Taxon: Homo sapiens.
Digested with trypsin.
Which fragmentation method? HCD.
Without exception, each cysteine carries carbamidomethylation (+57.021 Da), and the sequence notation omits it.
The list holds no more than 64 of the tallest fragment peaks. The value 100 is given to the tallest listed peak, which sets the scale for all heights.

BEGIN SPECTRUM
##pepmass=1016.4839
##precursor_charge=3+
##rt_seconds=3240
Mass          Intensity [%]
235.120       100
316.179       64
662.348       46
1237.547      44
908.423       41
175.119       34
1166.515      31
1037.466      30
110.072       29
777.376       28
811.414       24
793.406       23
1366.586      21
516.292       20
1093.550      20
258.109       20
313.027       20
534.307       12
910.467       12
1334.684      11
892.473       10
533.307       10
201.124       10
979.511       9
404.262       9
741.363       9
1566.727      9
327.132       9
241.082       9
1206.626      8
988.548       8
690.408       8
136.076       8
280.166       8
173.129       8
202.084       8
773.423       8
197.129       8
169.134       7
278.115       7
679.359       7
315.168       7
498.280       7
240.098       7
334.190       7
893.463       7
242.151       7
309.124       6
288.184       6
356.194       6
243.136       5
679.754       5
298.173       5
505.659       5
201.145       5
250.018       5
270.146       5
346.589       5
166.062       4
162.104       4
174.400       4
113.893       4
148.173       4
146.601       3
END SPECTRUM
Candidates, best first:
1. HPVTVYNVSNLQESLEAEEMDEETKR	0.99
Modifications: none
Formula: C128H203N35O49S
Precursor error: +3.6 ppm
Backbone bonds with an ion: 16 of 25
From protein: Zinc finger FYVE domain-containing protein 1 (ZFYVE1, Q9HBF4)
Residues the ladder does not order: H1-P2, T4-V5, Y6-N7, S9-E13, S14-L15, T24-K25
Ions assigned: imm(H) = 110.072 | imm(Y) = 136.076 | internal PV-CO = 169.134 | internal VT-CO = 173.129 | y1+ = 175.119 | internal PV = 197.129 | internal VT = 201.124 | internal SN = 202.084 | b2+ = 235.120 | internal QE-H2O = 240.098 | internal LQ = 242.151 | internal LE = 243.136 | internal QE = 258.109 | internal YN = 278.115 | internal SNL = 315.168 | b3-H2O+ = 316.179 | b3+ = 334.190 | internal NLQ = 356.194 | y3+ = 404.262 | b5-H2O+ = 516.292 | y4+ = 533.307 | b5+ = 534.307 | y5+ = 662.348 | b6-H2O+ = 679.359 | b13++ = 741.363 | y6+ = 777.376 | b7-H2O+ = 793.406 | b7+ = 811.414 | b8-H2O+ = 892.473 | b8-NH3+ = 893.463 | y7+ = 908.423 | b8+ = 910.467 | b9-H2O+ = 979.511 | y8+ = 1037.466 | b10-H2O+ = 1093.550 | y9+ = 1166.515 | b11-H2O+ = 1206.626 | y10+ = 1237.547 | b12-H2O+ = 1334.684 | y11+ = 1366.586 | y13+ = 1566.727